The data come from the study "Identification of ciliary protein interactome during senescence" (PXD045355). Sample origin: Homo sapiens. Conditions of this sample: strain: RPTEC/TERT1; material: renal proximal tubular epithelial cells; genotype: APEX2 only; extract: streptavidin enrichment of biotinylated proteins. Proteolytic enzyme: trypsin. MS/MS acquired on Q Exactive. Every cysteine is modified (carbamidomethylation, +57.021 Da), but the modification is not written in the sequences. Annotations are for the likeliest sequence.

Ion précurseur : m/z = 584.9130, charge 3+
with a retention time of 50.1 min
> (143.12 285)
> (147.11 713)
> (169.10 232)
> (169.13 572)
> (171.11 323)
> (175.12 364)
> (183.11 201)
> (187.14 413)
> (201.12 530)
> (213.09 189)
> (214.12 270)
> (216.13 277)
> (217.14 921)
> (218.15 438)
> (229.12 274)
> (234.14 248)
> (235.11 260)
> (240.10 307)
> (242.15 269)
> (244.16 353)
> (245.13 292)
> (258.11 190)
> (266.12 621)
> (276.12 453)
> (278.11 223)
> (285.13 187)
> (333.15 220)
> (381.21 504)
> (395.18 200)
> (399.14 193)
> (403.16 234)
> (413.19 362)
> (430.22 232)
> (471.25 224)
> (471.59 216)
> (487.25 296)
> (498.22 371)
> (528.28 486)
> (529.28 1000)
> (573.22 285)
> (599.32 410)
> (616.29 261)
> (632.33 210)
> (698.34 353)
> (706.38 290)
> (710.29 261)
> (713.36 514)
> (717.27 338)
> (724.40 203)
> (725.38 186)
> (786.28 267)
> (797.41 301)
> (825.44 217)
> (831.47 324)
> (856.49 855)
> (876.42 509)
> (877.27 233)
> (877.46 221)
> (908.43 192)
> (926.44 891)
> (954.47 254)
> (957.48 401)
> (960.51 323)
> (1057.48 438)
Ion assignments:
147.11	y1 +K
218.15	y2 +A
381.21	y3 +Y
528.28	y4 +F
599.32	y5 +A
713.36	y6 +N
876.42	y7 +Y
266.12	b2 +HQ
413.19	b3 +F
573.22	b4 +C
717.27	b6 +SG
201.12	y2-NH3
395.18	b3-H2O
278.11	b4-H2O^2+
333.15	int(NAF)
Hits:
1) HQFCSGCYNAFYAK - 0.99
Molecular formula: C78H105N21O22S2
Theoretical neutral mass: 1751.7184 Da
Mass error: -0.7 ppm
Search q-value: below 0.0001
From protein: E3 ubiquitin-protein ligase RNF31 (RNF31, Q96EP0)
Residues: 895-908
Protein's organism: Homo sapiens
Observed mass: 1751.717 Da
Stretches of unproven order: H1-Q2, S5-G6